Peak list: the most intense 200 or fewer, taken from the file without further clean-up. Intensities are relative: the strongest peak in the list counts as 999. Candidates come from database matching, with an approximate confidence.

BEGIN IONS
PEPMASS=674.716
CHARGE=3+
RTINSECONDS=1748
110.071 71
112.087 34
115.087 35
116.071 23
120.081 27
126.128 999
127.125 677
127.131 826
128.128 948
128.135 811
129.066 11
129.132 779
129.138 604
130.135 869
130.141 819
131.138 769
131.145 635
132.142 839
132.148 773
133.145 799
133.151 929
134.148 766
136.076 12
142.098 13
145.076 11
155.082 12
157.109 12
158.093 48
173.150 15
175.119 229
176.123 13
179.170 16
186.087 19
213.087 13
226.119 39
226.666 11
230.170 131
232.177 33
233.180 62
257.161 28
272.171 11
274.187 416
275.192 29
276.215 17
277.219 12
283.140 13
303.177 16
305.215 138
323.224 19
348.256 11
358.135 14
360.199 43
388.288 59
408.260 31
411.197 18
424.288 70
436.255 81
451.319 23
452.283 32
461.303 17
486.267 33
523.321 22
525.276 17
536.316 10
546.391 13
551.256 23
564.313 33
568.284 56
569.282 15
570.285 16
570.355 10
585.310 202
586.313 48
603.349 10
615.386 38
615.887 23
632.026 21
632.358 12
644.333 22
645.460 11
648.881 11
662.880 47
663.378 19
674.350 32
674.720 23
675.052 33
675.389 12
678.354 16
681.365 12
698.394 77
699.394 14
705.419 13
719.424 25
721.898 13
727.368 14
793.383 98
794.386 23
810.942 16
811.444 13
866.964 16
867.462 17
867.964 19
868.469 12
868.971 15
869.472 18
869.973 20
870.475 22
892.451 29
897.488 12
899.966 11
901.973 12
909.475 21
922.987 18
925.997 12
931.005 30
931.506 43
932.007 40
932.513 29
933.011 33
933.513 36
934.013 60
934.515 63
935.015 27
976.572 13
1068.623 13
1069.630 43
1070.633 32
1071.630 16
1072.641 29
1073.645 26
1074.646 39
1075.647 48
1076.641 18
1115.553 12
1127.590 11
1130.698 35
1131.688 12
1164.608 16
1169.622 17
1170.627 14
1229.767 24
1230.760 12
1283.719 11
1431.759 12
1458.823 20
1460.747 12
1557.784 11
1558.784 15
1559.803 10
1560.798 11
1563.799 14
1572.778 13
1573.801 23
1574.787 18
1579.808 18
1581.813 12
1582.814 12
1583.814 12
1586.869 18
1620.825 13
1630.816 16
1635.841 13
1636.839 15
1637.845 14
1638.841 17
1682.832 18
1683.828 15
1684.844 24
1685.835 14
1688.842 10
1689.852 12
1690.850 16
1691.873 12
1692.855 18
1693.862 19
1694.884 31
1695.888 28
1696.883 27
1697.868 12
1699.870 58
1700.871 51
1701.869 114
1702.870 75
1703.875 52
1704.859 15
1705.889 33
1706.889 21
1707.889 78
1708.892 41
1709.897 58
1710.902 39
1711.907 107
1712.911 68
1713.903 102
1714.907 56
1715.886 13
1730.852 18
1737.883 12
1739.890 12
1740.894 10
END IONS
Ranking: {"(tmtpro)-MQNDVK(tmtpro)LPQGQR": 0.99}
Modified residues: a TMTpro tag on the N-terminus and a TMTpro tag on K6; Chemical formula: C74[13C]14H150N22[15N]4O25S; Calculated mass: 2021.1337 Da; Organism: Homo sapiens; Stretches of unproven order: P8-Q9
Ion assignments: tag reporter 126.128, tag reporter 128.128, tag reporter 133.151, tag reporter 130.135, tag reporter 132.142, tag reporter 127.131, tag reporter 130.141, tag reporter 128.135, tag reporter 133.145, tag reporter 129.132, tag reporter 132.148, tag reporter 131.138, tag reporter 134.148, tag reporter 127.125, tag reporter 131.145, tag reporter 129.138, y1 175.119, y5 585.310, tag ion 305.215, b4 793.383, b1 436.255, y6 698.394, y5-NH3 568.284, y1-NH3 158.093, y5 M+1 586.313, b6^2+ 662.880, y3 360.199, y8^2+ 615.386, y7 1130.698, Imm-R-NH3 112.087, prec^3+ M+1 675.052, b2 564.313, a1 408.260, b5 892.451, b7^2+ 719.424, y8 1229.767, b4 M+1 794.386, prec^3+ 674.720, y8^2+ M+1 615.887, y10 1458.823, b6^2+ M+1 663.378, internal PQGQ 411.197, b3 678.354, y2 303.177, y5-NH3 M+1 569.282, y6 M+1 699.394, internal QND 358.135, y1 M+1 176.123, internal PQG 283.140, y6-NH3 681.365, prec^3+ M+2 675.389, y8 M+1 1230.760, y1-H2O 157.109, internal VK(tmtpro)L 645.460, a2 536.316

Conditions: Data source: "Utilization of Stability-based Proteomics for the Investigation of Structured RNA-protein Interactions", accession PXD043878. Sample source (organism): Homo sapiens. Experimental condition: strain: LNCaP; material: nuclear lysate. Digestion enzyme: trypsin. Run on Orbitrap Exploris 480, fragmented with HCD.